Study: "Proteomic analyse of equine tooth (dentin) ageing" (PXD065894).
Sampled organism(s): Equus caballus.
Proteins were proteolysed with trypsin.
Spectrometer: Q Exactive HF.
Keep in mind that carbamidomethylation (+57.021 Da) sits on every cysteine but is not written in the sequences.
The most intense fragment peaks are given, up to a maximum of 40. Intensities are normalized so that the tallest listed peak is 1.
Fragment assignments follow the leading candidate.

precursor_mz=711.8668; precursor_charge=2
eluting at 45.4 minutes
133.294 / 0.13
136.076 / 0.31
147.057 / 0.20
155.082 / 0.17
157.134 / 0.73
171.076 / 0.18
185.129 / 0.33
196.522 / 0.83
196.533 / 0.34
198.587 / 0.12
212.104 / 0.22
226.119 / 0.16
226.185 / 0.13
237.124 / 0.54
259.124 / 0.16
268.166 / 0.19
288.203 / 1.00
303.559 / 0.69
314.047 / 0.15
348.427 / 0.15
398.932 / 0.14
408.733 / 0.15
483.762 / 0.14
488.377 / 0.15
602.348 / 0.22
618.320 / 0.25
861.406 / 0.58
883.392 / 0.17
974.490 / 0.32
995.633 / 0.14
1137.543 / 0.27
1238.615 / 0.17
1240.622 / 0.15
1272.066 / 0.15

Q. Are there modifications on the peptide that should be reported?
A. No modifications to list.

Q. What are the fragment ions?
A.
- y2, 288.203
- y5, 618.320
- y7, 861.406
- y8, 974.490
- y9, 1137.543
- b2, 185.129
- b3-H2O, 268.166
- a2, 157.134
- imm(Y), 136.076

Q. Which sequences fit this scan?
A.
1) AITYLNESQDLR: 99%

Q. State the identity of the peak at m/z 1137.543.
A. The peak at m/z 1137.543 is the ion y9, which here means the last 9 residues (YLNESQDLR), charge 1+.

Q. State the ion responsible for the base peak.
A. m/z 288.203 is labelled y2, which refers to the last 2 residues (LR), charge 1+.

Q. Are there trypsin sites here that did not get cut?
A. No.